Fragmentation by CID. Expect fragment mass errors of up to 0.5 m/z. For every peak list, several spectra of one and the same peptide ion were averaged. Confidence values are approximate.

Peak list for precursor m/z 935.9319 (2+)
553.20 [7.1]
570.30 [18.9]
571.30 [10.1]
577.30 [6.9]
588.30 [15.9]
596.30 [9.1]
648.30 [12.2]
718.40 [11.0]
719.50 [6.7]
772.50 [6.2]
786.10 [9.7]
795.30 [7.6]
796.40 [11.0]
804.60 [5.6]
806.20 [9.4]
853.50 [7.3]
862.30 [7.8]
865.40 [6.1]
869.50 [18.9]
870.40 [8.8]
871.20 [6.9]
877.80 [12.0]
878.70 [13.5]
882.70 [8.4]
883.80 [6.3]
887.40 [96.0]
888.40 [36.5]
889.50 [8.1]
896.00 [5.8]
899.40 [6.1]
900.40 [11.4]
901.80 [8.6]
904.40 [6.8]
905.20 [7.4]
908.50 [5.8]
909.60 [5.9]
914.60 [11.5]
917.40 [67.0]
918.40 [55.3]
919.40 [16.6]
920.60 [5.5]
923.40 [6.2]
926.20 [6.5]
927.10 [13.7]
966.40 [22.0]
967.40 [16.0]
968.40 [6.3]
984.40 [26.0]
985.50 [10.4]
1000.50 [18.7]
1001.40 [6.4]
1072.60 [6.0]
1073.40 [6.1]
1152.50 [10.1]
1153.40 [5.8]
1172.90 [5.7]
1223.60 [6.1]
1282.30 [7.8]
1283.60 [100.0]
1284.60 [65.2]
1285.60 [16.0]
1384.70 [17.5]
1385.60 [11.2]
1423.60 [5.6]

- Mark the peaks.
  - 577.30: y5
- 648.30: y6
- 887.40: y9
- 1000.50: y10
- 1283.60: y13
- 1384.70: y14
- 786.10: y15^2
- 878.70: y17^2
- 588.30: b5
- 984.40: b9
- 1152.50: b11
- 1223.60: b12
- 1423.60: b14
- 570.30: b5-H2O
- 966.40: b9-H2O
- 869.50: y9-H2O or y17-H2O^2
- 927.10: parent-H2O^2
- 888.40: y9 iso1
- 985.50: b9 iso1
- 1001.40: y10 iso1
- 1153.40: b11 iso1
- 1284.60: y13 iso1
- 1385.60: y14 iso1

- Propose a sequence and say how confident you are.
  DGQWTPDALPAAAEGESR 0.99

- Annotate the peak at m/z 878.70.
  At m/z 878.70: y17^2, corresponding to the last 17 residues (GQWTPDALPAAAEGESR), charge 2+.

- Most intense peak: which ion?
  For m/z 1283.60, the assignment is y13: the last 13 residues (PDALPAAAEGESR), charge 1+.